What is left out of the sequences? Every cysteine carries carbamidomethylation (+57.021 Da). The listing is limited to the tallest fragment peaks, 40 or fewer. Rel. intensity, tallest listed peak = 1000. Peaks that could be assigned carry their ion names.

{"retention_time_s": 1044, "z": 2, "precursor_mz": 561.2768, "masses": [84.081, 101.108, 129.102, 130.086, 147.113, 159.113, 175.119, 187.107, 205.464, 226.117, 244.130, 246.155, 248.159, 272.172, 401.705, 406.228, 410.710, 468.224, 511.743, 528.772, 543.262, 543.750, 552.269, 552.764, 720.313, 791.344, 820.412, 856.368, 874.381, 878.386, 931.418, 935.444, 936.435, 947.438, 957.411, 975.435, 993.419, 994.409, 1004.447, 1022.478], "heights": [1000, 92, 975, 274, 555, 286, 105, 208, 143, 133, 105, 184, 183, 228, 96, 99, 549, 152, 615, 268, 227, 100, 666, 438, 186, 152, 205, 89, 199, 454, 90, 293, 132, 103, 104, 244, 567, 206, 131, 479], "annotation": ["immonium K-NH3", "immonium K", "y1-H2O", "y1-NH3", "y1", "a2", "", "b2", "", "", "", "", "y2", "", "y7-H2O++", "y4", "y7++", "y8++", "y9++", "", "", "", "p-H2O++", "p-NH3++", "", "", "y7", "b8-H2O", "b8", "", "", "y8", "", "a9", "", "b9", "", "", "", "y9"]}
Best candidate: VSDEREGTTK - very strong, 99%
Share of listed intensity explained: 69%; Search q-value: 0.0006; Protein: G patch domain-containing protein 4 (GPATCH4, Q5T3I0)

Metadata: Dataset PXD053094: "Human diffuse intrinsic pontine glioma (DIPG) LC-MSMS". The sample material stems from Homo sapiens. Recorded for this sample: material: anti-Flag immunoprecipitate from whole-cell lysate; extract: Flag affinity pull-down, SDS-PAGE gel bands. Digestion: trypsin. Spectra were acquired by HCD fragmentation; the instrument was Q Exactive HF.